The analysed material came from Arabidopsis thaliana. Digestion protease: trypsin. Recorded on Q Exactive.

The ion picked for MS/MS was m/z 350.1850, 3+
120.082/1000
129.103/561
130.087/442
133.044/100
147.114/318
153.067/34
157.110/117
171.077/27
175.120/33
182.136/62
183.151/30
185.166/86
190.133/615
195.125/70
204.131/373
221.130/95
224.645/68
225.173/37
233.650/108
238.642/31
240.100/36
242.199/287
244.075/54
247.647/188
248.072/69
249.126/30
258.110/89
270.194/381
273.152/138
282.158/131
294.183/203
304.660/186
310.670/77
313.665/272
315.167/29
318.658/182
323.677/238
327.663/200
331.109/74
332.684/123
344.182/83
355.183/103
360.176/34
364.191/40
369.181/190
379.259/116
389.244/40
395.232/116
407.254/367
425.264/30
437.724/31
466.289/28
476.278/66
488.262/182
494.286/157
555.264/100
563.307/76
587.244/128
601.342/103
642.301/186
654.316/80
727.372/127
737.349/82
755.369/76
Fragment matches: y1 at 147.11, y2 at 294.18, y3 at 395.23, y4 at 555.26, y5 at 642.30, b2 at 270.19, b3 at 407.25, b3++ at 204.13, b4 at 494.29, b4++ at 247.65, b5 at 654.32, b5++ at 327.66, b6 at 755.37, y1-H2O at 129.10, y1-NH3 at 130.09, b3-H2O at 389.24, b3-H2O++ at 195.13, b4-H2O at 476.28, b4-H2O++ at 238.64, b5-H2O++ at 318.66, b6-H2O++ at 369.18, a2 at 242.20, a3 at 379.26, a4 at 466.29, a6 at 727.37, p-H2O+++ at 344.18, int(TF-CO) at 221.13, int(SC(+57.02)) at 248.07, int(TF) at 249.13, F immonium at 120.08, C(cam) immonium at 133.04
Assignment: RLHSC(+57.02)TFK
P(correct): 99%
Molecular formula: C45H73N15O12S | Mass error: +4.6 ppm | Intensity explained: 64% | Observed mass: 1047.533 Da